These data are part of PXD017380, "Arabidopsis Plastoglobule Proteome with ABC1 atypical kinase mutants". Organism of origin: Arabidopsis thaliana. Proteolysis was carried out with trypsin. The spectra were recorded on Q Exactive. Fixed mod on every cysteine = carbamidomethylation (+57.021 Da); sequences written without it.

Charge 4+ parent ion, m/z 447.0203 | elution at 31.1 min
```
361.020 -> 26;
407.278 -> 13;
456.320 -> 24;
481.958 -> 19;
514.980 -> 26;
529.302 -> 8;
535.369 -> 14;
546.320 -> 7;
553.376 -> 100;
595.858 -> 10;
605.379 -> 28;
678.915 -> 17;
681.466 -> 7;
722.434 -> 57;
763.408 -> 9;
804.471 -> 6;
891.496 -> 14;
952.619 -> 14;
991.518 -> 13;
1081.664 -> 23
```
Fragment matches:
ion	m/z
y4	456.320
y5	553.376
y6	681.466
y9	952.619
y10	1081.664
y11^2	605.379
y12^2	678.915
y13^2	722.434
y13^3	481.958
y14^3	514.980
b9	991.518
Hits: {"IEVSFKEGTLKPPVIK": "99%"}
PTMs: none | Formula: C84H141N19O23 | Precursor mass error: +4.1 ppm | Bonds covered: 10 of 15 | From protein: Probable plastid-lipid-associated protein 3, chloroplastic (PAP3, O82291) | Location: 272-287